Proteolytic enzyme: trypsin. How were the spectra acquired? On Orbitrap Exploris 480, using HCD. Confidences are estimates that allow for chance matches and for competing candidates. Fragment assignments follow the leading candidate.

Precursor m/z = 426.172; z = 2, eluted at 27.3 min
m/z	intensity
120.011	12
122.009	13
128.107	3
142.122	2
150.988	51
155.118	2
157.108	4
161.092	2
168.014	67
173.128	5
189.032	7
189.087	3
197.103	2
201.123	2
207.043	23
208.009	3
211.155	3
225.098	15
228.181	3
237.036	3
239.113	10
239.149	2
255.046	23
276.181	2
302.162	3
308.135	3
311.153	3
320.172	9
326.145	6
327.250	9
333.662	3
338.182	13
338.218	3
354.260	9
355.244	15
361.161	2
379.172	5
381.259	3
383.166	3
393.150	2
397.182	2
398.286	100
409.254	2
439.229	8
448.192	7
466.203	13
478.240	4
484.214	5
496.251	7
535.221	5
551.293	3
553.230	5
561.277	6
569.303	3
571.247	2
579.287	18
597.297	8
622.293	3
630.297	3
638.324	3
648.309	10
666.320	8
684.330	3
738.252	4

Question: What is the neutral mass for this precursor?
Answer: 850.329 Da, where the mass equals 2 times (m/z − 1.00728).

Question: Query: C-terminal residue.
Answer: Cysteine (C).

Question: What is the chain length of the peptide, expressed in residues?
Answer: A total of 8 residues.

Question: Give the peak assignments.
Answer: {"168.014": "y1", "173.128": "a2", "201.123": "b2", "237.036": "y2-H2O", "255.046": "y2", "308.135": "internal SHT-H2O", "320.172": "b3-H2O", "326.145": "internal SHT", "333.662": "b7-H2O++", "338.182": "b3", "383.166": "internal SHTG", "397.182": "internal HTGT", "439.229": "b4", "478.240": "b5-H2O", "496.251": "b5", "569.303": "a6", "579.287": "b6-H2O", "597.297": "b6", "666.320": "b7-H2O", "684.330": "b7", "738.252": "y7"}

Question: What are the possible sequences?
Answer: LSHTGTSC(+45.99) - 99%

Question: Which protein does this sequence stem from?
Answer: C2H2-type domain-containing protein (AXG93_2956s1050, A0A176WBE9), residues 78 to 85; it is shared, with other genes numbering 1.

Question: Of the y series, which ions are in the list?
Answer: y1, y2 and y7.